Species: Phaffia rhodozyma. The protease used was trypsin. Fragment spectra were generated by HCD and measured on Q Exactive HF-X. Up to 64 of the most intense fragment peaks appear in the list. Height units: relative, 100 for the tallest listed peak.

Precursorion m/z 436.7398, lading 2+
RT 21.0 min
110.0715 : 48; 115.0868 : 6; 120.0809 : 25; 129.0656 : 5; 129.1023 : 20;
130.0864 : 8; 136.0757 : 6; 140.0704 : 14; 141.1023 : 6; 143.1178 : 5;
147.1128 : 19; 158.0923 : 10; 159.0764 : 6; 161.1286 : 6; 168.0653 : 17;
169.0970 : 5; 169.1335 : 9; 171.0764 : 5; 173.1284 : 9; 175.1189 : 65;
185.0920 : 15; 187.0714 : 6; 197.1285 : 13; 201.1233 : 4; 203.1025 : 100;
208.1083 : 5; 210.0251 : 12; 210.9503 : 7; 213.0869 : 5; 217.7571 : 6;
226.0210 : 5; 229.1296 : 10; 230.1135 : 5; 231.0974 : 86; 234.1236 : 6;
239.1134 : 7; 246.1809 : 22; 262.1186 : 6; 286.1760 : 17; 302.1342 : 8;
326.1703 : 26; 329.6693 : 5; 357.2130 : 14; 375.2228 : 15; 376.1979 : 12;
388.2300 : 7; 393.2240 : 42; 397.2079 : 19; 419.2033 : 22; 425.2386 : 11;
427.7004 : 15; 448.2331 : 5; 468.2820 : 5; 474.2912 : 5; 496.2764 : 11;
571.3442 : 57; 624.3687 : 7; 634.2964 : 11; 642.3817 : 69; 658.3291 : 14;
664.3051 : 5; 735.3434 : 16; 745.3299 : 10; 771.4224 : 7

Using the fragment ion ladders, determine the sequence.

Neutral precursor mass: 871.465 Da, from m/z 436.7398 at charge 2+.

y ladder as read from the C-terminus, with water plus a proton (19.018) as the base:
y1 147.1128: +128.0950 = K
y2 246.1809: +99.0681 = V
y3 375.2228: +129.0419 = E
y4 474.2912: +99.0684 = V
y5 571.3442: +97.0530 = P
y6 642.3817: +71.0375 = A
y7 771.4224: +129.0407 = E
Remainder from the last y ion to MH+: 101.05 = T

b ladder (N-terminus first), start = proton (1.007):
b2 231.0974: +230.0901 = a gap that could be E + T, or M + V
b3 302.1342: +71.0368 = A

The spectrum is assigned to TEAPVEVK, calculated mass 871.465 Da.

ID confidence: secure, 99%
Assignments: 129.1023: y1-H2O; 130.0864: y1-NH3; 141.1023: internal-AP-CO; 147.1128: y1; 169.0970: internal-AP; 169.1335: internal-PV-CO; 197.1285: internal-PV; 203.1025: a2; 213.0869: b2-H2O; 231.0974: b2; 246.1809: y2; 286.1760: y5^2; 302.1342: b3; 326.1703: internal-PVE; 357.2130: y3-H2O; 375.2228: y3; 397.2079: internal-EAPV; 425.2386: internal-PVEV; 474.2912: y4; 571.3442: y5; 624.3687: y6-H2O; 642.3817: y6; 771.4224: y7